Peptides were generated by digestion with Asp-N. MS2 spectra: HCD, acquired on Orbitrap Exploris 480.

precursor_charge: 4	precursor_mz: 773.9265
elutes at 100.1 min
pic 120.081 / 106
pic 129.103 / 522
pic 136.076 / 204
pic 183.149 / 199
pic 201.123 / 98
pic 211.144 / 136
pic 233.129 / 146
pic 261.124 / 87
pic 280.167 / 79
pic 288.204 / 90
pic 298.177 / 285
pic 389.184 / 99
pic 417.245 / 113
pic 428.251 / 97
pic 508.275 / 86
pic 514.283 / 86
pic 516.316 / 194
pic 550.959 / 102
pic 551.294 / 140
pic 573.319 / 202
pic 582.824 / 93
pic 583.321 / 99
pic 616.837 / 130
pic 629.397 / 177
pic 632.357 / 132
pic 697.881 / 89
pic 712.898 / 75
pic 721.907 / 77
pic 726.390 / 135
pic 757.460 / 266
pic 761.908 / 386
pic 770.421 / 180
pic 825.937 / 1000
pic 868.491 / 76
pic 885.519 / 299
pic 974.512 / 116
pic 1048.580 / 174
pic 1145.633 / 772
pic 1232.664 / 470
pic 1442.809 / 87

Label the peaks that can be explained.
y2 +RI at 288.204, y3 +E at 417.245, y4 +V at 516.316, y5 +L at 629.397, y6 +Q at 757.460, y7 +Q at 885.519, y8 +Y at 1048.580, y9 +P at 1145.633, y9^2+ at 573.319, y10 +S at 1232.664, y10^2+ at 616.837, y12 +PL at 1442.809, y12^2+ at 721.907, b4 at 428.251, b11^2+ at 582.824, b12^2+ +V at 632.357, b13^2+ +M at 697.881, b14^2+ +G at 726.390, b15^2+ +A at 761.908, b15^3+ at 508.275, b16^2+ +Q at 825.937, b16^3+ at 550.959, b19^2+ +PLS at 974.512, y7-NH3 at 868.491, y12-H2O^2+ at 712.898, int PL-CO at 183.149, int LS at 201.123, int PL at 211.144, int PY-CO at 233.129, int PY at 261.124, int PLS-H2O at 280.167, int PLS at 298.177, int PYQ at 389.184, imm Y at 136.076, b16^3+ isotope at 551.294, b11^2+ isotope at 583.321

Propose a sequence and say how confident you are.
DAKIDSKLGHVVMGAQPLSPYQQLVERI, high, 90%

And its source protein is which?
Eukaryotic translation initiation factor 3 subunit E (LOC113502235, A0A7E5WFR3), residues 386 to 413.

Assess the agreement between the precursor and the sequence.
The calculated m/z is 773.9195, so the error is +9.1 ppm.

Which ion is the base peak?
For m/z 825.937, the assignment is b16^2+: the first 16 residues (DAKIDSKLGHVVMGAQ), charge 2+.

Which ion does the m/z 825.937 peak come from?
The peak at m/z 825.937 is the ion b16^2+, which here means the first 16 residues (DAKIDSKLGHVVMGAQ), charge 2+.